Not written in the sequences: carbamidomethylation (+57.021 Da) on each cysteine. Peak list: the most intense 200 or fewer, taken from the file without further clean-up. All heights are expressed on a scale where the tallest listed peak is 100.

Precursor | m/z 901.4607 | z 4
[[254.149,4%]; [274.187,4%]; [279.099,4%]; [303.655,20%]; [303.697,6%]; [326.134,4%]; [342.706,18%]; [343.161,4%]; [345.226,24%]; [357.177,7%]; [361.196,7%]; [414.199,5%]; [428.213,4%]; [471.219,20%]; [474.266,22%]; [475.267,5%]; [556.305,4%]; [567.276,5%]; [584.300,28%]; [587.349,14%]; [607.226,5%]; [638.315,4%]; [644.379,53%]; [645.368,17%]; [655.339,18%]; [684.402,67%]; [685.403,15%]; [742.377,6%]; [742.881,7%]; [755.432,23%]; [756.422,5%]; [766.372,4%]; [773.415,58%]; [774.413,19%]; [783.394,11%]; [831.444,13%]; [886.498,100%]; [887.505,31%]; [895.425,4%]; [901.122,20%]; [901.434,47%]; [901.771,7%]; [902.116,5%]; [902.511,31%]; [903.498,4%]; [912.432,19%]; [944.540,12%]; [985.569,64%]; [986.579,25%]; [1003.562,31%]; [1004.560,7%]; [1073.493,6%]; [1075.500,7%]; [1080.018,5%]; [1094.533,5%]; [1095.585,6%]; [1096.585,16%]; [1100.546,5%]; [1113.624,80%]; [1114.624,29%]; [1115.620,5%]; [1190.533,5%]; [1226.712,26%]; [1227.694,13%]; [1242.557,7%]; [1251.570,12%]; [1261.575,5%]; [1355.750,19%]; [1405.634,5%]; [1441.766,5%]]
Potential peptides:
  ENIGM(ox)VFQHFNLFPHMTVLDNVTFAPIELGR | 0.45
  ENIGMVFQHFNLFPHM(ox)TVLDNVTFAPIELGR | 0.45
The peaks do not settle the modification site.
Protein match: Amino acid ABC transporter ATP-binding protein (IGS65_004090, A0AAX1K593)
Location: 81-111
Precursor neutral mass: 3601.814 Da
Peak labels (best match): 345.226 -> y3 | 474.266 -> y4 | 587.349 -> y5 | 684.402 -> y6 | 342.706 -> y6 2+ | 755.432 -> y7 | 1003.562 -> y9 | 357.177 -> b3 | 414.199 -> b4 | 1080.018 -> b18 2+ | 1242.557 -> b21-NH3 2+ | 343.161 -> internal LDN | 475.267 -> y4 iso1 | 685.403 -> y6 iso1 | 1004.560 -> y9 iso1

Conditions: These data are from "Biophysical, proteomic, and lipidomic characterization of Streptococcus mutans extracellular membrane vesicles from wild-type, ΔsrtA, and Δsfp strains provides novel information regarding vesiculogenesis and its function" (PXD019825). In terms of species, the sample is from Streptococcus mutans serotype C. Experimental condition: material: cytoplasmic membrane; medium: Terleckyj defined medium; genotype: wild type. The proteins underwent trypsin digestion. Source instrument: Q Exactive HF.